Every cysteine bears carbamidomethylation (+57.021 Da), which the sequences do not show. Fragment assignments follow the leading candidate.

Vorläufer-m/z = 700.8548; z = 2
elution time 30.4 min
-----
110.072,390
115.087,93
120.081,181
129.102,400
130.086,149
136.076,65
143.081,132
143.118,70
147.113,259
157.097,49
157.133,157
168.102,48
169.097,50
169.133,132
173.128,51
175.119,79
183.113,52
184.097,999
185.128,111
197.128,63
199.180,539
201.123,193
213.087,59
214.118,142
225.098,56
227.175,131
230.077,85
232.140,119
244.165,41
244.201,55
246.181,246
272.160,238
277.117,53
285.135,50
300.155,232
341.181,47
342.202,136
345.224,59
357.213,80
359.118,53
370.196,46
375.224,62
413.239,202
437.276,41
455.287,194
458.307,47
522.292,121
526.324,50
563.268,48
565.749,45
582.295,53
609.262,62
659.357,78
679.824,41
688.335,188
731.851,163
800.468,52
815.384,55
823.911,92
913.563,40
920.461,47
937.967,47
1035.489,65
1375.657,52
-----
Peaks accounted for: [(175.119, "y1 +R"), (232.140, "y2 +G"), (345.224, "y3 +L"), (458.307, "y4 +L"), (800.468, "y6 +NK[Succinyl]"), (230.077, "b2 +ND"), (359.118, "b3 +E")]
Match: NDEELNK[Succinyl]LLGR
Est. probability: 0.90
Elemental formula: C58H97N17O23
Calculated monoisotopic mass: 1399.6943 Da
Explained intensity: 6%
Bonds covered: 7 of 10
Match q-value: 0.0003

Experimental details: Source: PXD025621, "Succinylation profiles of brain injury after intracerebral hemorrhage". Biological source: Mus musculus. Experimental condition: strain: C57BL/6; material: brain tissue; treatment: sham (saline injection); time: 3 days after surgery; extract: succinyllysine-enriched peptides. Enzyme used for proteolysis: trypsin. Tandem mass spectra were obtained on Q Exactive HF by means of HCD fragmentation.